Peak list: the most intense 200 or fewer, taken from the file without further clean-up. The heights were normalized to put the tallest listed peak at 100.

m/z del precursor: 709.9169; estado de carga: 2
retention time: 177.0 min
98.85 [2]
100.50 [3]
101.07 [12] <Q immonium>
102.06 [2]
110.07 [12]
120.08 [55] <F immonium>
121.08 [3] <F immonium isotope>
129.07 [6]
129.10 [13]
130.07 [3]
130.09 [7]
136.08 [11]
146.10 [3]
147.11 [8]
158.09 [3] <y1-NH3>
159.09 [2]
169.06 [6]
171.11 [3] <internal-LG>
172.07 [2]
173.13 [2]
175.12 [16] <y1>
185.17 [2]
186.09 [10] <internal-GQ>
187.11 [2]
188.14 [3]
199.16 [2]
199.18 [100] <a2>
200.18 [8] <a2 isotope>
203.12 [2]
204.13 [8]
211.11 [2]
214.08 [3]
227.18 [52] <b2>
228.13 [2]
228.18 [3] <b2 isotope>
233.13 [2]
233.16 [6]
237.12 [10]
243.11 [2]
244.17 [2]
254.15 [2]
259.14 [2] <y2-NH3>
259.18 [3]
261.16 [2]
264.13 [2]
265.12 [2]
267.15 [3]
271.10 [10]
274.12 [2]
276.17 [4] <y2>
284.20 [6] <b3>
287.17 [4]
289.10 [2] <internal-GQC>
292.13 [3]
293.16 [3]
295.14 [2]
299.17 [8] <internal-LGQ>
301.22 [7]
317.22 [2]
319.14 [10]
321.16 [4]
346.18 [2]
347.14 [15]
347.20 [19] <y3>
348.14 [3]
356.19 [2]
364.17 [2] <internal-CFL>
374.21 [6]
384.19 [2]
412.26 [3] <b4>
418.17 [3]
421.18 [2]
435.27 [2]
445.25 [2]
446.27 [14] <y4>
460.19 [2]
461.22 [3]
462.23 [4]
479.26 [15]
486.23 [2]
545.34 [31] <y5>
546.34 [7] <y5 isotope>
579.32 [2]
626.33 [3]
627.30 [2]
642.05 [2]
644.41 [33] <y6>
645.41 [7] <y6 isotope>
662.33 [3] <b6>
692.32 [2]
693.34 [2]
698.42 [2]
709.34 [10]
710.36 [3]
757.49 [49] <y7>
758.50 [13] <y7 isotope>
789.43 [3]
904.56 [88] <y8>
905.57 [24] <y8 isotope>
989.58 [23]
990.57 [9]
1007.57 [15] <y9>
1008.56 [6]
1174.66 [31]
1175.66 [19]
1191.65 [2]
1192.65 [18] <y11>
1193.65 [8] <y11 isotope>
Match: LLGQCFLVVVATR (firm, 99%)
Modifications: none; Chemical formula: C65H111N17O16S; Theoretical neutral mass: 1417.8115 Da; Mass error: +5.4 ppm; Matched intensity: 62%; Bond coverage: 11 of 12; Observed mass: 1417.819 Da; Order taken from the database: none

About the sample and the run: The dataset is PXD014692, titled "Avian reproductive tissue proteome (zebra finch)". Source species: Taeniopygia guttata. Conditions of this sample: run type: fraction series; extract: RIPA buffer protein extract, SDS-PAGE in-gel tryptic digest. Peptides were generated by digestion with trypsin. Instrument: Q Exactive; fragmentation: HCD.